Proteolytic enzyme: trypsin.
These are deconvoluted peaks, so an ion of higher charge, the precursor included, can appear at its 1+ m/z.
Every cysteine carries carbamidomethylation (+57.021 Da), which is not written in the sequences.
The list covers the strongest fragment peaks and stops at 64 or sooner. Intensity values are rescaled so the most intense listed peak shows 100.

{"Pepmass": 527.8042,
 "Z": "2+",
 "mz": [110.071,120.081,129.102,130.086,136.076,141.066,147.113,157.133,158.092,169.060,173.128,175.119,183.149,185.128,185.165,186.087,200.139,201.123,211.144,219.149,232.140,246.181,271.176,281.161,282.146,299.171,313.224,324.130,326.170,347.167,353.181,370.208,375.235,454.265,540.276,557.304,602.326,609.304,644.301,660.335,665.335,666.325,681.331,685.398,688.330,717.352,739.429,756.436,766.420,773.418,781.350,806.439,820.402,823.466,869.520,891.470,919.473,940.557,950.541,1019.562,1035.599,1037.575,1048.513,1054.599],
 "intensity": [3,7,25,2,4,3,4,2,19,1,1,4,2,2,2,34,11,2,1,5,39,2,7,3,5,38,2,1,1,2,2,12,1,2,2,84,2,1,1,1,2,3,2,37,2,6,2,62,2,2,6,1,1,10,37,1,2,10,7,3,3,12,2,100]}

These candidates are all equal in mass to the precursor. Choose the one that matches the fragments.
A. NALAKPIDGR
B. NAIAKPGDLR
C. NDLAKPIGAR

The answer is NALAKPIDGR, option A. Ion matches (b and y): 12 for A, 9 for B and 2 for C.

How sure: 0.99
Fragment ions: 175.12: y1 +R; 232.14: y2 +G; 347.17: y3 +D; 557.30: y5 +PI; 685.40: y6 +K; 756.44: y7 +A; 869.52: y8 +L; 940.56: y9 +A; 186.09: b2 +NA; 299.17: b3 +L; 370.21: b4 +A; 823.47: b8; 540.28: y5-NH3; 169.06: b2-NH3; 281.16: b3-H2O; 282.15: b3-NH3; 353.18: b4-NH3; 806.44: b8-NH3; 158.09: a2; 271.18: a3; 1054.60: precursor; 157.13: AL-CO internal; 183.15: PI-CO internal; 185.13: AL internal; 200.14: AK internal; 211.14: PI internal; 313.22: LAK internal; 326.17: PID internal; 454.27: KPID internal